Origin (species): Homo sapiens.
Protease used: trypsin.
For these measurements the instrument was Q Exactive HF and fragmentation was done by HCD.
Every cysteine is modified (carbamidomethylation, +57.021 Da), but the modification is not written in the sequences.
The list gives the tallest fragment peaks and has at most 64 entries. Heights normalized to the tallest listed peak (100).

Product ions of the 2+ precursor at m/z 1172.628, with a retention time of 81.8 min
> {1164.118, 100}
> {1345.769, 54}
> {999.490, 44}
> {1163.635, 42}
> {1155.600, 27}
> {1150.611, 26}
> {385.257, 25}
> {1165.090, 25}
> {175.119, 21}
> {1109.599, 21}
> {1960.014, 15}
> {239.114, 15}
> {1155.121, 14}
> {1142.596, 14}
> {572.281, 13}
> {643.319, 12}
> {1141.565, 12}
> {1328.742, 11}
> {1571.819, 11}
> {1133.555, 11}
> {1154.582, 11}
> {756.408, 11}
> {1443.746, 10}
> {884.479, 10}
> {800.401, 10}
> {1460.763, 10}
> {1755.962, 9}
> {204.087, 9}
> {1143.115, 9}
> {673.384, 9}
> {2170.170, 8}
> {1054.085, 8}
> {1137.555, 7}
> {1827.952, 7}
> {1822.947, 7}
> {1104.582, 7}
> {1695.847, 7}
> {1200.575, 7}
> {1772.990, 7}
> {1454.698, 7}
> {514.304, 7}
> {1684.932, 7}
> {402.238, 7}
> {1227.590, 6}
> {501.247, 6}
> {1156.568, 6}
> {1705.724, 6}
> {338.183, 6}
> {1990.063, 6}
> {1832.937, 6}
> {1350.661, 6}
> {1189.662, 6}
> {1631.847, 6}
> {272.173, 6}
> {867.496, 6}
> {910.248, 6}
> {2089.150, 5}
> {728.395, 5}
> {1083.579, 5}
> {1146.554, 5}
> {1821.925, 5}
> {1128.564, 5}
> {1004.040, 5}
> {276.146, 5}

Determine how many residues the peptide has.
20 amino acid residues.

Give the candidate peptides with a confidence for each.
HTVYAALQDFSQVTLREPLR
Reliability: 0.99

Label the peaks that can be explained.
175.119,y1
239.114,b2
338.183,b3
385.257,y3
501.247,b4
514.304,y4
572.281,b5
643.319,b6
673.384,y11^2
756.408,b7
867.496,y7-17
884.479,b8
999.490,b9
1004.040,y17^2
1128.564,b10-18
1146.554,b10
1163.635,precursor-18^2
1164.118,precursor-17^2
1328.742,y11-17
1345.769,y11
1443.746,y12-17
1460.763,y12
1571.819,y13-17
1684.932,y14-17
1755.962,y15-17
1772.990,y15
1960.014,b17
1990.063,y17-17
2170.170,b19

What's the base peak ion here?
Peak m/z 1164.118 -> precursor-17^2: the whole peptide after loss of ammonia.

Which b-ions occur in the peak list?
b2, b3, b4, b5, b6, b7, b8, b9, b10, b17 and b19.

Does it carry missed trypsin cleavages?
1 missed: after R16.

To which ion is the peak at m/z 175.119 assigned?
mz=175.119; ion=y1; description=the last residue (R), charge 1+